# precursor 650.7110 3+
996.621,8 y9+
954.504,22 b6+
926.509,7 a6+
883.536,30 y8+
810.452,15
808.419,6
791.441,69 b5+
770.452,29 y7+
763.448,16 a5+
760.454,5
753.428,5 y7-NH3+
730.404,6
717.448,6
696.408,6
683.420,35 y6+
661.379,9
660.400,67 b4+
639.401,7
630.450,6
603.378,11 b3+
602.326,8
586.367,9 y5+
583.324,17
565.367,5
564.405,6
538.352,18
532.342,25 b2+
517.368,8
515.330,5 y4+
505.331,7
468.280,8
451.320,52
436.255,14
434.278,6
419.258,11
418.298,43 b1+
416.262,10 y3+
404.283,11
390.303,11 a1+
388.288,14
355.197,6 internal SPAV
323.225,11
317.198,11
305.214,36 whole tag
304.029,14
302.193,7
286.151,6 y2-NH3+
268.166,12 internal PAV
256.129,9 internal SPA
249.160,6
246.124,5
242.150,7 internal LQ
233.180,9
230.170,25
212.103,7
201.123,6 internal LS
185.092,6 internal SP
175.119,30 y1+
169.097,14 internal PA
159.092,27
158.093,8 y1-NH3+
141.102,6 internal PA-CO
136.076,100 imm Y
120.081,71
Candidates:
1) (tmtpro)-INAGMYILSPAVLQR - 99%
Modifications: a TMTpro tag on the N-terminus
Formula: C82[13C]7H149N21[15N]2O23S
Mass error: +1.0 ppm
Bond coverage: 13 of 14
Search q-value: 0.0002
Protein: Mannose-1-phosphate guanylyltransferase catalytic subunit beta (Gmppb, A6I329)
Position in protein: 171-185

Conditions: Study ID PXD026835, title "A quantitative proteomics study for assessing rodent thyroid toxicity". Origin (species): Rattus norvegicus. Experimental condition: strain: Wistar (RjHan:WI), male; material: liver; fraction: 1. The digestion used trypsin. MS/MS on Q Exactive HF, fragmentation by HCD.